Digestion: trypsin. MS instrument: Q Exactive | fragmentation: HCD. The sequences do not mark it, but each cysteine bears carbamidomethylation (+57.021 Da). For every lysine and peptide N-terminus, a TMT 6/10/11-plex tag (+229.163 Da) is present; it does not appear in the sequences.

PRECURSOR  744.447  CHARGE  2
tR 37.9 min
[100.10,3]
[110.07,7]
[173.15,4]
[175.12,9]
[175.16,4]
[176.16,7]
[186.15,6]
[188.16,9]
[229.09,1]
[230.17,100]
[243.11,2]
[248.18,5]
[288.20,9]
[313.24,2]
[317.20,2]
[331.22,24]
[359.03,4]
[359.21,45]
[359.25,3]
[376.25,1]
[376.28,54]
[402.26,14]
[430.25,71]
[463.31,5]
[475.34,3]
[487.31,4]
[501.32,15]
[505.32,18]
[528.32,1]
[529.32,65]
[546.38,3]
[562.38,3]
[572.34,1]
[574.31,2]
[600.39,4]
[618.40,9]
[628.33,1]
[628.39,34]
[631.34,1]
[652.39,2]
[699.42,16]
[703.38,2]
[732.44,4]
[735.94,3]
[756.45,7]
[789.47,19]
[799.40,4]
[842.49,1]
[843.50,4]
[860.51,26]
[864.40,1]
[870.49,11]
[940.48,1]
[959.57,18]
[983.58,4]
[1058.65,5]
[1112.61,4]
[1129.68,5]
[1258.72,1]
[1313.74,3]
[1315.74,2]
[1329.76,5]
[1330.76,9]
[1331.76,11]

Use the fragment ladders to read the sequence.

Given a precursor m/z of 744.447 and a charge of 2+, the neutral mass equals 1486.879 Da.

y ions: C-terminus first, starting mass water plus a proton (19.018):
y1 376.28: +357.26 = K(+229.16)
y2 505.32: +129.04 = E
y3 618.40: +113.08 = L/I
y4 732.44: +114.04 = N
y5 789.47: +57.03 = G
y6 860.51: +71.04 = A
y7 959.57: +99.06 = V
y8 1058.65: +99.08 = V
y9 1129.68: +71.03 = A
Last y ion to MH+: 358.21 = E with the terminal +229.16

b ions: N-terminus first, starting mass one proton (1.007):
b1 359.21: +358.20 = E with the terminal +229.16
b2 430.25: +71.04 = A
b3 529.32: +99.07 = V
b4 628.39: +99.07 = V
b5 699.42: +71.03 = A
b6 756.45: +57.03 = G
b7 870.49: +114.04 = N
b8 983.58: +113.09 = L/I
b9 1112.61: +129.03 = E
How far from the last b ion to MH+ minus water? 357.27 = K(+229.16)

The peptide assignment is EAVVAGNLEK, for which the calculated mass is 1486.876 Da. The ladders do not distinguish L from I.

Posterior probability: 99%
Marked peaks:
230.17 → tag ion
243.11 → int. AGN
331.22 → a(1)
359.21 → b(1)
359.25 → y(1)-NH3
376.28 → y(1)
402.26 → a(2)
430.25 → b(2)
487.31 → y(2)-H2O
501.32 → a(3)
505.32 → y(2)
529.32 → b(3)
600.39 → y(3)-H2O
618.40 → y(3)
628.39 → b(4)
699.42 → b(5)
732.44 → y(4)
735.94 → precursor-NH3++
756.45 → b(6)
789.47 → y(5)
842.49 → y(6)-H2O
860.51 → y(6)
870.49 → b(7)
959.57 → y(7)
983.58 → b(8)
1058.65 → y(8)
1112.61 → b(9)
1129.68 → y(9)